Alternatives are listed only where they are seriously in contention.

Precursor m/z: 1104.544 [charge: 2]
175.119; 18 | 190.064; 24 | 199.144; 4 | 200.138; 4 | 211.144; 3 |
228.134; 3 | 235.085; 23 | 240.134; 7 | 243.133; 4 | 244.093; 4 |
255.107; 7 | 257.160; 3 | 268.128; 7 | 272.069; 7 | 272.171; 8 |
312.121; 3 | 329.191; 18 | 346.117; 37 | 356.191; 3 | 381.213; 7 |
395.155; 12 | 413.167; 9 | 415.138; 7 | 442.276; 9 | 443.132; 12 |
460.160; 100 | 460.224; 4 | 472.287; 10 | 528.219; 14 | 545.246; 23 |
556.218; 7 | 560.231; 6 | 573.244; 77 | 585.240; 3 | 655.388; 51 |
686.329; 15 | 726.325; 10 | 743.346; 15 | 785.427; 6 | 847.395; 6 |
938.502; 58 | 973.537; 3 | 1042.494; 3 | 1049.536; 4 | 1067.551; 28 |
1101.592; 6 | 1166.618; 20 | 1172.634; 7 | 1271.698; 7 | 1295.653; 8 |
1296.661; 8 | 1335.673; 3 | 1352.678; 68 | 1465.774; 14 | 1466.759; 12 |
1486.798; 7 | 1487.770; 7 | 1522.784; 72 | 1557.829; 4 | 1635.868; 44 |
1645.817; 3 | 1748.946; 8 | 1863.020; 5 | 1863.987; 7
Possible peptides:
  EC[+57.0215]FDVASQVAQATLTGVAGAGR: high
Modified residues: carbamidomethylation on C2
Calculated mass: 2207.0641 Da
Matched intensity: 6%
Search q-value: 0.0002
Measured neutral mass: 2207.073 Da
Fragment matches:
175.119	y1
973.537	y11
1101.592	y12
1172.634	y13
1271.698	y14
1486.798	y16
1557.829	y17
272.069	b2-18

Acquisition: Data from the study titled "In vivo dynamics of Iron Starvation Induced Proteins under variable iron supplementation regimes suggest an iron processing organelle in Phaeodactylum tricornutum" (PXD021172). Sample origin: Phaeodactylum tricornutum. Sample details: material: cells. Proteolysis was carried out with trypsin. Recorded on Q Exactive Plus.